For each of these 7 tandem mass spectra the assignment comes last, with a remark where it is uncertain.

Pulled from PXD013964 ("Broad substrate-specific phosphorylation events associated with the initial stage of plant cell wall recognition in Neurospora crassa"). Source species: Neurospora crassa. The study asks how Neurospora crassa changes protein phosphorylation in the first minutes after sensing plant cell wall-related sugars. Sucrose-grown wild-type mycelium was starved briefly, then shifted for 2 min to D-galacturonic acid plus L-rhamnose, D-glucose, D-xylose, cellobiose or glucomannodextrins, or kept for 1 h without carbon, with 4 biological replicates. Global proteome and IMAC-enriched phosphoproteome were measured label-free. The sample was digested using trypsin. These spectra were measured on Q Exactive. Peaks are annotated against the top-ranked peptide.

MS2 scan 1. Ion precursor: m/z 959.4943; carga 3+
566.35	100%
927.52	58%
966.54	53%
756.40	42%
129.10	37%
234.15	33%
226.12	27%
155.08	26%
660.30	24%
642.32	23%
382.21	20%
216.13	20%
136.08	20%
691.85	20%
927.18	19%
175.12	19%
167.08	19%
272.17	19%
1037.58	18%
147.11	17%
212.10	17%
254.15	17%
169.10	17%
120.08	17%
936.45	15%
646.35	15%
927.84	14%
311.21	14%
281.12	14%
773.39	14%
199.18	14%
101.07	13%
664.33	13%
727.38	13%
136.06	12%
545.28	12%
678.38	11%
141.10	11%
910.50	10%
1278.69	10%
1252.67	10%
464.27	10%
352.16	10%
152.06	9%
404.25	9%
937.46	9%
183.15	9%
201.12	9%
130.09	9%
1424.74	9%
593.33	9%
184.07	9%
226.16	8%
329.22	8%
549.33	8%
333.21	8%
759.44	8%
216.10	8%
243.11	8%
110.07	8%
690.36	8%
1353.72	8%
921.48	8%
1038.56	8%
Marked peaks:
147.11: y1
234.15: y2
333.21: y3
404.25: y4
646.35: y6
759.44: y7
927.52: y9
464.27: y9^2
129.10: y1-H2O
130.09: y1-NH3
216.13: y2-H2O
910.50: y9-NH3
1278.69: y13-H3PO4
199.18: a2
226.12: internal PAG
254.15: internal PGV
382.21: internal PGVQ
545.28: internal PGVQY
660.30: internal PGVQYD
101.07: immonium Q
136.08: immonium Y
Proposed sequence: LLPGVQYDIYPAGIAS(ph)PNPALNQAVSK - 90%
Modifications: phosphorylation on S16; Bonds covered: 7 of 26; Order not shown by the fragments: L1-N18, P19-A20, N22-Q23

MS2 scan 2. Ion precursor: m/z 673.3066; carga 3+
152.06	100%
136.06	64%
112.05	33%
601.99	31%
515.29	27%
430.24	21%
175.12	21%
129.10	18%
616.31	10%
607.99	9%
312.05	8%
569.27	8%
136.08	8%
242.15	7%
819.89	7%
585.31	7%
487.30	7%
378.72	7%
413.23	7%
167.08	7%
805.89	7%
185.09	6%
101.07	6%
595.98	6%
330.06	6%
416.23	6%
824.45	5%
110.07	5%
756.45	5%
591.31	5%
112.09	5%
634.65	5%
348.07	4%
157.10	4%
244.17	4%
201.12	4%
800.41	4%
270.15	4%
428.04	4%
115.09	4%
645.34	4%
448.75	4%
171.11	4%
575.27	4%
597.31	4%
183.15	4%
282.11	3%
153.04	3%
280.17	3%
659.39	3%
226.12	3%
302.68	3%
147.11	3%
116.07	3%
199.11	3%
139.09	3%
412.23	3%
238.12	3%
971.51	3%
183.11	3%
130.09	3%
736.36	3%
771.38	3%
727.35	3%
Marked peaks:
175.12: y1
430.24: y4
659.39: y6
756.45: y7
378.72: y7^2
416.23: b4
515.29: b5
412.23: y4-H2O
413.23: y8-H3PO4^2
448.75: y9-H3PO4^2
487.30: a5
112.09: immonium R-NH3
Proposed sequence: RTSAVPS(ph)STGAS(ph)PTKPSAR - 35%; alternatively RTSAVPSS(ph)TGAS(ph)PTKPSAR - 30%; alternatively RTSAVPSST(ph)GAS(ph)PTKPSAR - 20%
Same sequence; the site is what is uncertain.

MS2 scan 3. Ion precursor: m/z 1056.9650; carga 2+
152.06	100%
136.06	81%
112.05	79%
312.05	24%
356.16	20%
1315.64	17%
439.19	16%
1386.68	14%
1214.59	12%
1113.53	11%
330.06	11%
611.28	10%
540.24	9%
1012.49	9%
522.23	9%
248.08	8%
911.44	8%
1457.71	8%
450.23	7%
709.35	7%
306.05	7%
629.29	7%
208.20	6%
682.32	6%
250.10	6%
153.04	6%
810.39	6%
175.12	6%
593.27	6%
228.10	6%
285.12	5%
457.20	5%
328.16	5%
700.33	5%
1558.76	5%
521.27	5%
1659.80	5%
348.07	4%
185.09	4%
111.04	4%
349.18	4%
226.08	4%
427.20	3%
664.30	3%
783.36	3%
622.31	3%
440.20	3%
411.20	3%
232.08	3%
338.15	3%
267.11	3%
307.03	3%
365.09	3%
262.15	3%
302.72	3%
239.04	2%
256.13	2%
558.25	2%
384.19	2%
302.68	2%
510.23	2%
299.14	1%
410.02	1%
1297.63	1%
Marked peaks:
175.12: y1
262.15: y2
349.18: y3
450.23: y4
521.27: y5
622.31: y6
709.35: y7
810.39: y8
911.44: y9
1012.49: y10
1113.53: y11
1214.59: y12
1315.64: y13
1386.68: y14
1457.71: y15
1558.76: y16
1659.80: y17
239.04: b2
1297.63: y13-H2O
228.10: b3-H3PO4
285.12: b4-H3PO4
365.09: b4-H2O
356.16: b5-H3PO4
457.20: b6-H3PO4
558.25: b7-H3PO4
629.29: b8-H3PO4
700.33: b9-H3PO4
Proposed sequence: S(ph)ASGATTAATTTTTTSTATSSR - 90%; alternatively SAS(ph)GATTAATTTTTTSTATSSR - 5%
Same sequence; the site is what is uncertain.
Modifications: phosphorylation on S1; Bonds covered: 18 of 21; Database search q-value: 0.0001; Order not shown by the fragments: S1-A2, S3-A5

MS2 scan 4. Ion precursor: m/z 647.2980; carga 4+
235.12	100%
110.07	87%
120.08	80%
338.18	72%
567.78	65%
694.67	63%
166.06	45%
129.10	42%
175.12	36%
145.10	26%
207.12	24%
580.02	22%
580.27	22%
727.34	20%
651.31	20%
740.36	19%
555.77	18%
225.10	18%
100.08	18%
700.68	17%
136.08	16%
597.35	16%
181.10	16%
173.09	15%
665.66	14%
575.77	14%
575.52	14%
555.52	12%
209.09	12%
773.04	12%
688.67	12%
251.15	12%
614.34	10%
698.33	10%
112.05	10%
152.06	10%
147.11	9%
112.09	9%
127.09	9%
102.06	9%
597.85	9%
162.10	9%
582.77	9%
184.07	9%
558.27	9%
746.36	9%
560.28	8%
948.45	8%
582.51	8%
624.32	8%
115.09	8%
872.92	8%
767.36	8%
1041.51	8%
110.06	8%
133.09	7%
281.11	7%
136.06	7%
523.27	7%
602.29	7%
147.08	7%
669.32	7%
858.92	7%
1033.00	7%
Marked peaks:
175.12: y1
338.18: y2
651.31: y5
567.78: y9^2
669.32: y16^3
698.33: y17^3
727.34: y18^3
173.09: b2
602.29: y10-H3PO4^2
1041.51: y18-H3PO4^2
145.10: a2
102.06: immonium E
110.07: immonium H
112.09: immonium R-NH3
120.08: immonium F
136.08: immonium Y
Proposed sequence: ATPHSSSSFNLRS(ph)PTREPSEYR - 75%

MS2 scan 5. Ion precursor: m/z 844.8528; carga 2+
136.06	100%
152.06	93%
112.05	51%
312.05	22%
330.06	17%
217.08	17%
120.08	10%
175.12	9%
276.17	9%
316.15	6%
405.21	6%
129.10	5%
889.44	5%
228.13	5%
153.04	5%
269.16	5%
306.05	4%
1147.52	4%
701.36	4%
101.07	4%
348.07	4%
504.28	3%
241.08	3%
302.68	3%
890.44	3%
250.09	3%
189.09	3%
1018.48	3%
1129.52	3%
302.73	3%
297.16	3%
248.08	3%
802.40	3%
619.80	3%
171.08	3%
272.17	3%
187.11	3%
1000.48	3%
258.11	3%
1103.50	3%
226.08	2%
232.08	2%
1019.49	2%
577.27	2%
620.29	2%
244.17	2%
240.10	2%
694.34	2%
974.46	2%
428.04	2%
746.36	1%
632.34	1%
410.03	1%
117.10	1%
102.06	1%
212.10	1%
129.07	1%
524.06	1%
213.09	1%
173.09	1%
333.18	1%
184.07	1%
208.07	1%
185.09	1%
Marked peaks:
175.12: y1
276.17: y2
405.21: y3
504.28: y4
632.34: y5
217.08: b2
316.15: b3
701.36: y6-H3PO4
802.40: y7-H3PO4
889.44: y8-H3PO4
1018.48: y9-H3PO4
1147.52: y10-H3PO4
189.09: a2
101.07: immonium Q
102.06: immonium E
Proposed sequence: TDVQEESTS(ph)QVETR - 70%; alternatively TDVQEEST(ph)SQVETR - 15%; alternatively TDVQEES(ph)TSQVETR - 15%
Same sequence; the site is what is uncertain.

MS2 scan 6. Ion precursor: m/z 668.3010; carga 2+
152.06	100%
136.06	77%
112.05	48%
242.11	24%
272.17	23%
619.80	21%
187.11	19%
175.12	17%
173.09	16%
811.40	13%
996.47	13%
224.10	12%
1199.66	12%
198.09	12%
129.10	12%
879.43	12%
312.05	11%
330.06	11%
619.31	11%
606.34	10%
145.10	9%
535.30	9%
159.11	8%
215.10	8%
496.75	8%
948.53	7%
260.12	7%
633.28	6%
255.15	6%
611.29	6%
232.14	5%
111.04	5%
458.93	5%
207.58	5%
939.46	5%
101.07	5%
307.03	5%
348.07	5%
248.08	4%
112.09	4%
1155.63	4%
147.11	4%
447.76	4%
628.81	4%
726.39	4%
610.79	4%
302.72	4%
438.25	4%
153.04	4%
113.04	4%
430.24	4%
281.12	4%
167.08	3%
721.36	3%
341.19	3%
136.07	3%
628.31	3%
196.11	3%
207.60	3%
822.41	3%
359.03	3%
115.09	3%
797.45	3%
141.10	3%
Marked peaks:
175.12: y1
272.17: y2
633.28: y5
173.09: b2
260.12: b3
255.15: y2-NH3
341.19: y3-H3PO4
438.25: y4-H3PO4
535.30: y5-H3PO4
606.34: y6-H3PO4
721.36: y7-H3PO4
822.41: y8-H3PO4
242.11: b3-H2O
145.10: a2
619.31: prec-H3PO4^2
112.09: immonium R-NH3
Proposed sequence: TASVGTDAPPS(ph)PR - 99%
Modifications: phosphorylation on S11; Bonds covered: 5 of 12; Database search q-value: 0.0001; Order not shown by the fragments: T1-A2, V4-A8, P9-S11

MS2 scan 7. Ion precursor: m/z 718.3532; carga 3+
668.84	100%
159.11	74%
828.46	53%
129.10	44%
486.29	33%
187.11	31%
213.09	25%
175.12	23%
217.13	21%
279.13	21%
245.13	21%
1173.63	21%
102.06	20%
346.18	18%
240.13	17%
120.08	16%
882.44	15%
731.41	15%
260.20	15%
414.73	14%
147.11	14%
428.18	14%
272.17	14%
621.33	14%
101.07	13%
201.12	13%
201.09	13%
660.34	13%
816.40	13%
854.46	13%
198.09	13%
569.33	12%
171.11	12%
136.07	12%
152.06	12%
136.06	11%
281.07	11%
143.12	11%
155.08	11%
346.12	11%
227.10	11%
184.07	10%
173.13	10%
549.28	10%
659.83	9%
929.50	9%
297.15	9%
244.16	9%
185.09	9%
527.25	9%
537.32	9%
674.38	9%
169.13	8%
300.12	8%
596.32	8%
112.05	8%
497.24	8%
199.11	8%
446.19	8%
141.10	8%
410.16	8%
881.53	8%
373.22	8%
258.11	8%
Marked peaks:
175.12: y1
373.22: y3
674.38: y6
731.41: y7
828.46: y8
414.73: y8^2
929.50: y9
1173.63: y11
569.33: y5-H2O
596.32: b6-H3PO4
446.19: b8-H2O^2
882.44: b9-H3PO4
346.18: internal PFT
101.07: immonium Q
120.08: immonium F
Proposed sequence: S(ph)RPSSVQSAPFTPGSLTPTR - 40%; alternatively SRPSS(ph)VQSAPFTPGSLTPTR - 20%; alternatively SRPS(ph)SVQSAPFTPGSLTPTR - 15%; alternatively SRPSSVQS(ph)APFTPGSLTPTR - 15%
Same sequence; the site is what is uncertain.